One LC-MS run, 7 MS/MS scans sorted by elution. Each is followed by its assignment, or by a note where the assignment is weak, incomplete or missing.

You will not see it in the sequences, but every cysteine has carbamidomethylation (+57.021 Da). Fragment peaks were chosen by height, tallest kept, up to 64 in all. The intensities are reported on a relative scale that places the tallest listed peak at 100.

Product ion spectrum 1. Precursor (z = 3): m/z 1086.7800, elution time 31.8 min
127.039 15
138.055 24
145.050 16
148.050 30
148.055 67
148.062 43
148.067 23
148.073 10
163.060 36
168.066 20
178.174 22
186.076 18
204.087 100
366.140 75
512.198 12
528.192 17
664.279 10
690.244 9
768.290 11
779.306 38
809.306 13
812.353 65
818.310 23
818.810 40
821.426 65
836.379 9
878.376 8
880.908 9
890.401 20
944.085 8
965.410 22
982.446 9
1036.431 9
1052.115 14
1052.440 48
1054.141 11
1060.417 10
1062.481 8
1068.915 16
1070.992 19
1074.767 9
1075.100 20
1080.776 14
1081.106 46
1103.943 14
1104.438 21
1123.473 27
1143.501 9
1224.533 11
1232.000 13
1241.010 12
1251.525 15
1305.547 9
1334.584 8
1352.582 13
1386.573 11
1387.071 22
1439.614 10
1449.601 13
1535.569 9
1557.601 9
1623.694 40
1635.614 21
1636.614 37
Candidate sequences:
#1 TETSSNHSQESGCETPSSTQASSVN(+0.98)GTDDEK (prob. 0.90)
Protein match: Homer protein homolog 2 (Homer2, Q9QWW1)
Peak labels: y6 664.279; y7 779.306; y8 878.376; y9 965.410; y10 1052.440; y11 1123.473; y12 1251.525; y13 1352.582; y14 1439.614; y16 1623.694; y16(2+) 812.353; b15 1635.614; b15(2+) 818.310; b21(2+) 1103.943; y13-18 1334.584; b15-18(2+) 809.306; b24-17(2+) 1232.000; precursor-18(3+) 1080.776; precursor-17(3+) 1081.106; b15(2+) iso1 818.810; b21(2+) iso1 1104.438; b15 iso1 1636.614

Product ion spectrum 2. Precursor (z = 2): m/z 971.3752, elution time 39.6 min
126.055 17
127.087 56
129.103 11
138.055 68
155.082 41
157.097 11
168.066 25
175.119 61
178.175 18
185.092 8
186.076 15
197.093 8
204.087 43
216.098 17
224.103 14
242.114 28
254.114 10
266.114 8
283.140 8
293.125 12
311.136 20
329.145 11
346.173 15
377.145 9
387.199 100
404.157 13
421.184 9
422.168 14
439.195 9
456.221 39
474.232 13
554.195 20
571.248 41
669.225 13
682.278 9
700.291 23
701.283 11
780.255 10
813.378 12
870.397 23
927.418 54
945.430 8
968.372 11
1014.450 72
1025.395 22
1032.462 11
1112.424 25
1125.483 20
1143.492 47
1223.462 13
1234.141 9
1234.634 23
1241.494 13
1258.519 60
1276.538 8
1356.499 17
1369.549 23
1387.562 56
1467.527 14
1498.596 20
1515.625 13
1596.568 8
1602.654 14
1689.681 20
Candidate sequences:
#1 GPSSQEDESGGLEDS(+79.97)PDR (prob. 0.98)
Protein match: Band 4.1-like protein 1 (Epb41l1, Q9Z2H5)
Peak labels: y1 175.119; y3 387.199; y4 554.195; y5 669.225; y8 968.372; y9 1025.395; y10 1112.424; y12 1356.499; b2 155.082; b3 242.114; b4 329.145; y4-98 456.221; y5-98 571.248; y6-98 700.291; y6-18 780.255; y7-98 813.378; y8-98 870.397; y9-98 927.418; y10-98 1014.450; y11-98 1143.492; y11-18 1223.462; y12-98 1258.519; y13-98 1387.562; y13-18 1467.527; y14-98 1515.625; y14-17 1596.568; y15-98 1602.654; y16-98 1689.681; b3-18 224.103; b4-18 311.136; b5-18 439.195; a2 127.087; int PS-28 157.097; int PS 185.092; int SQ 216.098

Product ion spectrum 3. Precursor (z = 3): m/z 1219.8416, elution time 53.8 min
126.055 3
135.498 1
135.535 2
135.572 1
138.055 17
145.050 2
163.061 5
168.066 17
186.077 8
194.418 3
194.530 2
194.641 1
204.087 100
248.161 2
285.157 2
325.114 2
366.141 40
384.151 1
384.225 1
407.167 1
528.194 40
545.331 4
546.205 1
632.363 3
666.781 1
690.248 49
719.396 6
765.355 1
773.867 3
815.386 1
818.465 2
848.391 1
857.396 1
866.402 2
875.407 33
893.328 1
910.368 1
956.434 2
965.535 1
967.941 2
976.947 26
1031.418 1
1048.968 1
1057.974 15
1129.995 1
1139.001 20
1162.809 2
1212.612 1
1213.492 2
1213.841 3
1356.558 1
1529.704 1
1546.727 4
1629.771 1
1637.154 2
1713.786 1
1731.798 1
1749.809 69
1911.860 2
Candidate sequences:
#1 AVNVSEESEWTENSFQGGQ(+0.98)EDGGDDKETHGECK via the M+1 peak (prob. 0.50)
Peak labels: y12(2+) 666.781; y17(2+) 910.368; y24(2+) 1356.558; y29(2+) 1637.154; y31(3+) 1162.809; b3 285.157; b4 384.225; precursor-18(3+) 1213.492; precursor-17(3+) 1213.841

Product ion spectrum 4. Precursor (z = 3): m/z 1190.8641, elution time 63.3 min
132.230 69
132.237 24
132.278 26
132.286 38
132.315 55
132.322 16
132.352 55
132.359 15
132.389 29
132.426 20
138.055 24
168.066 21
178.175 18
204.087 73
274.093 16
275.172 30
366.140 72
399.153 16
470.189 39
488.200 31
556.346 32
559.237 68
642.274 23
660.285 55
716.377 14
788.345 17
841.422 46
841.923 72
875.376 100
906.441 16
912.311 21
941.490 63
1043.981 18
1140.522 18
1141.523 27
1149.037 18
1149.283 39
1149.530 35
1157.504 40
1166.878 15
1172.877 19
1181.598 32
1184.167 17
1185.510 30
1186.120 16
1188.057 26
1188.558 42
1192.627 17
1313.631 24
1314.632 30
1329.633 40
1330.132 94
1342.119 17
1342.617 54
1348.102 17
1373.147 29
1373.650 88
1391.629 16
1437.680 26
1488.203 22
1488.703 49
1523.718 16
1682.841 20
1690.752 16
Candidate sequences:
#1 AESSAATQS(+79.97)PSVSSSSSGAEPSALGGGGGSPGACPALGAK via the M+1 peak (prob. 0.40)
#2 AESSAAT(+79.97)QSPSVSSSSSGAEPSALGGGGGSPGACPALGAK via the M+1 peak (prob. 0.05)
The peaks do not settle the modification site.
Peak labels (first sequence): y3 275.172; y6 556.346; y7 716.377; y10 941.490; y16 1313.631; y20(2+) 841.422; y20(2+) iso1 841.923; y16 iso1 1314.632

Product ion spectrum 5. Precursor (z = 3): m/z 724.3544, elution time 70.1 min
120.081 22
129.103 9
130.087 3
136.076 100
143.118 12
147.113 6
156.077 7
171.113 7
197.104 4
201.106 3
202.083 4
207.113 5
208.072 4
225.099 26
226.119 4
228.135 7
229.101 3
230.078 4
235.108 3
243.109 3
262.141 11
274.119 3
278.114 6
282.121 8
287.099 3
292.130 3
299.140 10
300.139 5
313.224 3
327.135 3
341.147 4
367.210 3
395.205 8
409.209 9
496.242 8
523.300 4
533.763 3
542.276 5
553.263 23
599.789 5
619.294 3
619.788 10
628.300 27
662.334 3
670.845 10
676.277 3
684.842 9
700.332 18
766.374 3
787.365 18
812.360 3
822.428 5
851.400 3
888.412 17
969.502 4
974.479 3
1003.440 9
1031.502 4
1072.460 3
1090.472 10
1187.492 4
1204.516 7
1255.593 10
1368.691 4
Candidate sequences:
#1 VAGLEPQDLVEAHGTFYTSH (prob. 0.70)
Peak labels: y1 156.077; y2 243.109; y7 812.360; y15(2+) 851.400; b2 171.113; b3 228.135; y2-18 225.099; a2 143.118; int PQD 341.147; imm F 120.081; imm Y 136.076

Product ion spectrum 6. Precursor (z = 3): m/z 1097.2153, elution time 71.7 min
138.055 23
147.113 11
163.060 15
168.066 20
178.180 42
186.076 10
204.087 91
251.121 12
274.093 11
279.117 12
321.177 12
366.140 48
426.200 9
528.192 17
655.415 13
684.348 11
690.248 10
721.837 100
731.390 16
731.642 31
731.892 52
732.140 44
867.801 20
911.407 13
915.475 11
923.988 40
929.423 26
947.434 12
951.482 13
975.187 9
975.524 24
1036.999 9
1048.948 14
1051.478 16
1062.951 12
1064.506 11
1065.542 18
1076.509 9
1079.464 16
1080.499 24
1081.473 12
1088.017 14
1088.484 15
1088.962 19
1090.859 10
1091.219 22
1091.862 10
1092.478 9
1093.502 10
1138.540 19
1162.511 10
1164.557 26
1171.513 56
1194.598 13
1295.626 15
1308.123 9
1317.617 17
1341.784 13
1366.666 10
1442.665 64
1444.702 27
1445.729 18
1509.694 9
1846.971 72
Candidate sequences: no reliable match

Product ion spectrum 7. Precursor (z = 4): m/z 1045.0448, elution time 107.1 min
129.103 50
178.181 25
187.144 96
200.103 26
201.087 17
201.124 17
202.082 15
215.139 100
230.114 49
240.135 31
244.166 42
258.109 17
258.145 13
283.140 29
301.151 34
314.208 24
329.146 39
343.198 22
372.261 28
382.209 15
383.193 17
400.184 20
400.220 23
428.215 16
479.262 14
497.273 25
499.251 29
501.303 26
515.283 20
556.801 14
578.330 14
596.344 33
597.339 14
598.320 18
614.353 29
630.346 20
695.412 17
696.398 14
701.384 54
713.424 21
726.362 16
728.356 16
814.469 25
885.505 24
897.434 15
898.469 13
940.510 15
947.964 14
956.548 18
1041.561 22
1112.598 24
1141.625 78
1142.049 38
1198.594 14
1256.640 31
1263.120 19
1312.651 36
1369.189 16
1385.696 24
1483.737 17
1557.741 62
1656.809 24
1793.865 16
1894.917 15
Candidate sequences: no peptide assigned

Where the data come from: The sample: organism: Mus musculus; material: brain; treatment: hexosaminidase. Peptides were produced with trypsin as the protease. Fragmentation was carried out by HCD, with Orbitrap Fusion Lumos as the instrument.